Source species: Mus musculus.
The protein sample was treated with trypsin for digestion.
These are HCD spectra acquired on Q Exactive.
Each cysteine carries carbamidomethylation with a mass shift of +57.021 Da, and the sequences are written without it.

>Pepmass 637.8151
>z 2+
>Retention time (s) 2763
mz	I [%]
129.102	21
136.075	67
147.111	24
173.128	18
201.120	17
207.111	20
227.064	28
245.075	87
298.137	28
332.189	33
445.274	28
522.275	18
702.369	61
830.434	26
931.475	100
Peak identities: y(1)-H2O 129.102, y(1) 147.111, y(2)-NH3 201.120, b(2)-H2O 227.064, b(2) 245.075, y(4) 332.189, y(5) 445.274, y(7) 702.369, y(8) 830.434, y(9) 931.475
Putative peptide: EDVTQEQLGGAK
Match confidence: firm
PTMs: none | Formula: C52H87N15O22 | Calculated monoisotopic mass: 1273.6150 Da | Explained intensity: 74% | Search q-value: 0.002 | Precursor neutral mass: 1273.616 Da | Residues whose order the peaks leave open: E1-D2, E6-Q7, G9-A11